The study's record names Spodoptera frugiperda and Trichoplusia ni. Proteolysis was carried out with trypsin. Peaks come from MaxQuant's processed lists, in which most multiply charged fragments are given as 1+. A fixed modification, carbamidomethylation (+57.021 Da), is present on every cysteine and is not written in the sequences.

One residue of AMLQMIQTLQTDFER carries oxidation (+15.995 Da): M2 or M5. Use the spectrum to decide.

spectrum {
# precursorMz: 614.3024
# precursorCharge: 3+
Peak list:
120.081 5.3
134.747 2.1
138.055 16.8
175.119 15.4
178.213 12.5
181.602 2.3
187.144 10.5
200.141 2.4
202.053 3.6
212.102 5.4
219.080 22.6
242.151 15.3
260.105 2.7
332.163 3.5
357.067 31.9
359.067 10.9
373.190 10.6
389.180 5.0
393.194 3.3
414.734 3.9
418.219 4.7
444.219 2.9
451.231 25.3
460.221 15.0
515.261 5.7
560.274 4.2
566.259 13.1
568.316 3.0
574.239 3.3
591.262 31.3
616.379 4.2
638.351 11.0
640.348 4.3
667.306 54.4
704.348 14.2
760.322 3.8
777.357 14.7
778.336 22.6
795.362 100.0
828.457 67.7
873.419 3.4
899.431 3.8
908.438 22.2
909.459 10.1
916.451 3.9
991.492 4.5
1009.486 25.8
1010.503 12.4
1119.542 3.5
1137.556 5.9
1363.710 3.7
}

M2, not M5, is consistent with b2+ at 219.080, b3+ at 332.163 and b4+ at 460.221. Position of the modification: M2. Written out: AM[Oxidation]LQMIQTLQTDFER.

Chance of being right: 0.99
Peak identities: Imm-F 120.081 | y1+ 175.119 | b2+ 219.080 | internal LQ 242.151 | internal QM 260.105 | b3+ 332.163 | internal LQM 373.190 | y6-H2O++ 389.180 | y3+ 451.231 | b4+ 460.221 | y9-H2O++ 560.274 | y4+ 566.259 | b5-NH3+ 574.239 | b5+ 591.262 | b6-CH4SO+ 640.348 | y5+ 667.306 | b6+ 704.348 | y6-H2O+ 777.357 | y6-NH3+ 778.336 | y6+ 795.362 | y7+ 908.438 | y8-H2O+ 991.492 | y8+ 1009.486 | y9-H2O+ 1119.542 | y9+ 1137.556